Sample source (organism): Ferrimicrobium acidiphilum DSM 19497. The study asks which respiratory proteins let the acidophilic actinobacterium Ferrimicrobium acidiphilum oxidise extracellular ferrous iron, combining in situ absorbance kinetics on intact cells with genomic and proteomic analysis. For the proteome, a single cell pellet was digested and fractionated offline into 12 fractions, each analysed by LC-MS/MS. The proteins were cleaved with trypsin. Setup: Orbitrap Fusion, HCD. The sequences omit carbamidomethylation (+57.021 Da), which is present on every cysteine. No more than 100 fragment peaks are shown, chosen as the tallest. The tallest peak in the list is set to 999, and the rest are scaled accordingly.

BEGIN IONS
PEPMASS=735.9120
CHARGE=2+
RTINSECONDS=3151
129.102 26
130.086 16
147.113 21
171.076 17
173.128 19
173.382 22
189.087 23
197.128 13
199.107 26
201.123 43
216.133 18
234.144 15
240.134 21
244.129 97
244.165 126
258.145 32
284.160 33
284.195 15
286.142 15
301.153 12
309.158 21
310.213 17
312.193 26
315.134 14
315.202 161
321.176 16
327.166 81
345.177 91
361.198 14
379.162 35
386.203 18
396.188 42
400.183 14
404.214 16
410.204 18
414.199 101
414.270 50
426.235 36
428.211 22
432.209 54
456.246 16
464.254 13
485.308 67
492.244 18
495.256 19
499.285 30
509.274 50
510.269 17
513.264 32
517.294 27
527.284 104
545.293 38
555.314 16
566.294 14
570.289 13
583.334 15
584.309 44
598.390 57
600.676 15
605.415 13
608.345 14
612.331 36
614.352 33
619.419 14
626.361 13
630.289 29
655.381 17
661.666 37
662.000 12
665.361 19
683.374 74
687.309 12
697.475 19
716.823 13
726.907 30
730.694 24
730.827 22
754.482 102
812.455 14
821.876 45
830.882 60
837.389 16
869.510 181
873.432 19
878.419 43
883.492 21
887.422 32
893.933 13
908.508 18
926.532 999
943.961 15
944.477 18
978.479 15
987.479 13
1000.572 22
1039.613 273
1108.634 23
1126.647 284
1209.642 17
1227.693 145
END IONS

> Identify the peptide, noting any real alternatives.
SGVTSLGN[+0.9840]GVLAVAPK - 99%

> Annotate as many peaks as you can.
y1-18 129.102 | y1-17 130.086 | y1 147.113 | TS-18 internal 171.076 | VT-28 internal 173.128 | TS internal 189.087 | VT internal 201.123 | a3 216.133 | GVT-18 internal 240.134 | b3 244.129 | y2 244.165 | GVT internal 258.145 | VLA internal 284.195 | LGN[+0.9840] internal 286.142 | y3 315.202 | b4-18 327.166 | b4 345.177 | a5 404.214 | b5-18 414.199 | y4 414.270 | b5 432.209 | y5 485.308 | a6 517.294 | b6-18 527.284 | b6 545.293 | y12-17^2 555.314 | b7-18 584.309 | y6 598.390 | y13^2 614.352 | precursor-18^2 726.907 | y8 754.482 | y9 869.510 | b10 873.432 | y10 926.532 | y11 1039.613 | y12-18 1108.634 | y12 1126.647 | b14-18 1209.642 | y13 1227.693

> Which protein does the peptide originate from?
Uncharacterized protein (FEAC_00890, A0A0D8FYY8), residues 95 to 110.

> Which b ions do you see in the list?
b3, b4, b5, b6 and b10.